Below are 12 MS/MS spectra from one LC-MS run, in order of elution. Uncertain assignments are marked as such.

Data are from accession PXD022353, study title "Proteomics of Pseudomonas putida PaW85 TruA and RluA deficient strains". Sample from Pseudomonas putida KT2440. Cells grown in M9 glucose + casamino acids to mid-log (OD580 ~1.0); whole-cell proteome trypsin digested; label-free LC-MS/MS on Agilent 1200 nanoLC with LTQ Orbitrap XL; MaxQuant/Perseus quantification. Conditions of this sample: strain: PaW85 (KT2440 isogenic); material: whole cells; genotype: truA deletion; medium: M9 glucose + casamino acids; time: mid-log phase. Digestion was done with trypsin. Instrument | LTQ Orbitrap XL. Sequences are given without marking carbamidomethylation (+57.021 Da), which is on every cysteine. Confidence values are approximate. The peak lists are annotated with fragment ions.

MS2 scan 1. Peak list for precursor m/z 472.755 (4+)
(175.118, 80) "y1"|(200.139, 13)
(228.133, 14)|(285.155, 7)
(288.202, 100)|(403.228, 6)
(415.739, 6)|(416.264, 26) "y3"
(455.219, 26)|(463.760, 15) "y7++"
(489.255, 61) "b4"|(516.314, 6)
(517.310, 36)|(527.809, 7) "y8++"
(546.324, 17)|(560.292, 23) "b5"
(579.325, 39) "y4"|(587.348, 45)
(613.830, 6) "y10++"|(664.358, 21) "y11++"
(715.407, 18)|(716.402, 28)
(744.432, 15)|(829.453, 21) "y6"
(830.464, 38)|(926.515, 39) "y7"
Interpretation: RFQGATGDKPLHYLQR via the M+1 peak
Confidence in the match: 99%
Cleavages seen: 9 of 15
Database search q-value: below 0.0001
Protein match: Transcriptional regulator, AraC family (PP_1313, Q88N99)
Residues: 236-251

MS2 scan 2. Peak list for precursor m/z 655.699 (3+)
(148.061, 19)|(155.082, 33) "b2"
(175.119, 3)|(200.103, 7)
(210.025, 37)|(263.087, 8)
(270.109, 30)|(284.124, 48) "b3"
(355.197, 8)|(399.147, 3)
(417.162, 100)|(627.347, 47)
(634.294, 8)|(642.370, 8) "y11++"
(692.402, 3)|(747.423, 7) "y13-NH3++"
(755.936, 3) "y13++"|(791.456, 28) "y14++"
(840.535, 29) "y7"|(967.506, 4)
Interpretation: GPEVAQVTDVQPIKQQVK via the M+1 peak
Confidence in the match: 90%
Cleavages seen: 6 of 17
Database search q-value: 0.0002
Protein match: Regulator of flagellation (ycfJ, Q88PL3)
Residues: 31-48

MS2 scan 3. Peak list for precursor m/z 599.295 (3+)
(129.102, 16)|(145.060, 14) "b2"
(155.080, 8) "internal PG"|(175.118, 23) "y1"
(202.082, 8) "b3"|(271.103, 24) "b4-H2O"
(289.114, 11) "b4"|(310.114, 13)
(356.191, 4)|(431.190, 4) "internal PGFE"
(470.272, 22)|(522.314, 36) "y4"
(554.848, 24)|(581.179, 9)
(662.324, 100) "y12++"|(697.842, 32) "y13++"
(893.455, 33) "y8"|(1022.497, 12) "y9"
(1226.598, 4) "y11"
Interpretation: SGGSIAPGFEGGQQ(+0.98)PLHR
Confidence in the match: 55%
Alternatives: SGGSIAPGFEGGQ(+0.98)QPLHR - 40%
These differ only in where the modification sits.
Protein match: Large ribosomal subunit protein uL15 (rplO, Q88QL6)
Residues: 42-59

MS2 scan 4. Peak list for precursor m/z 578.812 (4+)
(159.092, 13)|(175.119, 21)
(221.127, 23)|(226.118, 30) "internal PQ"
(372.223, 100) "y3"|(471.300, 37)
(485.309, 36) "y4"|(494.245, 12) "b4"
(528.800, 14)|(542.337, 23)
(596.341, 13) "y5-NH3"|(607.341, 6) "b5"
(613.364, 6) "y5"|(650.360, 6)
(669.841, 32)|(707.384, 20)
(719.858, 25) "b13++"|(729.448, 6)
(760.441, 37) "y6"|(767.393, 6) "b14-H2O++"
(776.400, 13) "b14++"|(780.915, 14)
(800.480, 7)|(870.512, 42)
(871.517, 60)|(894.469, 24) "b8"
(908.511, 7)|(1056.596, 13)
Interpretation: ARHELGMVKEGETLFQLPQK via the M+1 peak
Confidence in the match: 90%
Cleavages seen: 8 of 19
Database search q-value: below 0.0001
Protein match: Cell division protein FtsB (ftsB, Q88MF8)
Residues: 74-93

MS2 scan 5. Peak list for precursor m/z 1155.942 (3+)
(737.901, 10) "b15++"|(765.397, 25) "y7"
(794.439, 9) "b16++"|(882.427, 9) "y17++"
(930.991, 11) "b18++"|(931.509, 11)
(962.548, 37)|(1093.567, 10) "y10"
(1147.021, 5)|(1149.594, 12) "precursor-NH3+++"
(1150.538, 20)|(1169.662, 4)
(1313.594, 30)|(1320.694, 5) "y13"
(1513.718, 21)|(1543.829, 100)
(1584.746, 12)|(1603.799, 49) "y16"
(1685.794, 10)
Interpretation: ALKPGARPLDETPGAILCPADGAVSQLGPIEHGR via the M+2 peak
Confidence in the match: 60%

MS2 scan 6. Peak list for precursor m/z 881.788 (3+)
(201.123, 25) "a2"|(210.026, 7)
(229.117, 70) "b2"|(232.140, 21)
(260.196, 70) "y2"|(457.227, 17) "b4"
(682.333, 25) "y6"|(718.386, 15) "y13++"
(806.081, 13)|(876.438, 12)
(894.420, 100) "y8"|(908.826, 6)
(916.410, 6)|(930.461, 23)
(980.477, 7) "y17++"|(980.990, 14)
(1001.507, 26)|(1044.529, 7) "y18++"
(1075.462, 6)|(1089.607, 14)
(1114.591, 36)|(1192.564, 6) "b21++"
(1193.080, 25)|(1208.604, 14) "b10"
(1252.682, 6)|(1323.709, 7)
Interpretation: VELDVKFDFDKSVVKPN(+0.98)SYGDIK
Confidence in the match: 90%
Cleavages seen: 8 of 22
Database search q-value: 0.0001
Protein match: Outer membrane porin F (oprF, Q88L46)
Residues: 232-254

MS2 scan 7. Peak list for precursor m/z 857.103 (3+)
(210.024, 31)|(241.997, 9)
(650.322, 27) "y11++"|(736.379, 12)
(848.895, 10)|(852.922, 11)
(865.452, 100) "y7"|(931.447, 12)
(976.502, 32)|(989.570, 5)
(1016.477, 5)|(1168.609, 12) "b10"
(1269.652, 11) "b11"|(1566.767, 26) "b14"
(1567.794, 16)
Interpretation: MTEPRPLTLETPAEHPFAEFVR via the M+1 peak
Confidence in the match: 60%

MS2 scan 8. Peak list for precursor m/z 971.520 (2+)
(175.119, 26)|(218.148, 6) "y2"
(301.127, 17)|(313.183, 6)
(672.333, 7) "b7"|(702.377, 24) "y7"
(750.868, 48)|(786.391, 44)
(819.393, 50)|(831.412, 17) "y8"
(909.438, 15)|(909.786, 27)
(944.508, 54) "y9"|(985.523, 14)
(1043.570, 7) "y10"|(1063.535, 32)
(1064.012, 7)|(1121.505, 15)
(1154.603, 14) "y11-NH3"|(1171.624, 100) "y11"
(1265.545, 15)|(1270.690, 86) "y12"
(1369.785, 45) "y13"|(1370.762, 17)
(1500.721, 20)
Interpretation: MTSGPVVVQVLEGENAIAK
Confidence in the match: 90%
Cleavages seen: 8 of 18
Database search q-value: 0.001
Protein match: Nucleoside diphosphate kinase (ndk, Q88PK1)
Residues: 67-85

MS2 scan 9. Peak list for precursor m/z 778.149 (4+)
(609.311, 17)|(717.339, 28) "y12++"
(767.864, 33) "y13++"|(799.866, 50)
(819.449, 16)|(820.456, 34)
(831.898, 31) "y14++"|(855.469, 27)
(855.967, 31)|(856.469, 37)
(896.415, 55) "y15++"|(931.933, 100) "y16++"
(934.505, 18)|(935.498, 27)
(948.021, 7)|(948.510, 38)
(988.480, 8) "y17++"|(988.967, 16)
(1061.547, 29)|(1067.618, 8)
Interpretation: ITQSALILEYLAEQTGQFGPRDEDEKR via the M+2 peak
Confidence in the match: 60%

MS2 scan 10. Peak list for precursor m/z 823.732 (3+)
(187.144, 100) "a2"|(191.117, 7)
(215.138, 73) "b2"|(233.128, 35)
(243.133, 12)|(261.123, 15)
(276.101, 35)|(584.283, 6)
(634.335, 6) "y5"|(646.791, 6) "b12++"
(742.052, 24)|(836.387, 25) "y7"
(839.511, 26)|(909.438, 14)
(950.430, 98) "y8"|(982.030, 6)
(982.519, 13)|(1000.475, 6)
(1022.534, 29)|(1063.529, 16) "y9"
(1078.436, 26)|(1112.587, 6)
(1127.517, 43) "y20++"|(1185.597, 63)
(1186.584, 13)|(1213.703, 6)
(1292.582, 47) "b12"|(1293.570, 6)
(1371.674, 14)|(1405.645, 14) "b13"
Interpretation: TISDDVRDAFGDLINSDQMTVR via the M+1 peak
Confidence in the match: 90%
Cleavages seen: 6 of 21
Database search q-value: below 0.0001
Protein match: Flagellar motor protein (PP_4335, Q88EW7)
Residues: 103-124

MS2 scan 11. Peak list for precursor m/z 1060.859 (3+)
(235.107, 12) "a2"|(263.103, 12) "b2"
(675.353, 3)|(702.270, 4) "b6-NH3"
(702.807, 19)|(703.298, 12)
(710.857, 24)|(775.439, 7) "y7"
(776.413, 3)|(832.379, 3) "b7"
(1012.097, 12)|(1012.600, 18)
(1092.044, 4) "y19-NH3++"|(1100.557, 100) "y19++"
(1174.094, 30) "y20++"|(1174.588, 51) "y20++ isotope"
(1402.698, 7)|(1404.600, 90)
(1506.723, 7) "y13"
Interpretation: DFIDNNLFPQLQNLHEYSNTPSAFVVR via the M+2 peak
Confidence in the match: 60%

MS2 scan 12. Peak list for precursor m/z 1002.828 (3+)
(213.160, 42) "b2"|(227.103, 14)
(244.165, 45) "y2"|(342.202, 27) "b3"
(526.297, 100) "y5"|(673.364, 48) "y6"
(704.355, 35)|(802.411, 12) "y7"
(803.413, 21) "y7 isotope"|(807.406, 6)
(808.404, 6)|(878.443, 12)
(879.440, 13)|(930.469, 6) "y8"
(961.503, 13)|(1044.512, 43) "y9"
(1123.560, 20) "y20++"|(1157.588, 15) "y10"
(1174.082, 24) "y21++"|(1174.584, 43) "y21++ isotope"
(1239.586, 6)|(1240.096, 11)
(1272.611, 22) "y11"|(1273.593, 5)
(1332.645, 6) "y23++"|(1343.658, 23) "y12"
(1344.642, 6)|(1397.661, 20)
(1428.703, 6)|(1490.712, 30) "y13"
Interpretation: LVEWMTGEEAQKLFADINQEFPANPK via the M+1 peak
Confidence in the match: 99%
Cleavages seen: 14 of 25
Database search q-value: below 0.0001
Protein match: Iron(III) iron ABC transporter, periplasmic iron-binding protein (fbpA, Q88CI5)
Residues: 268-293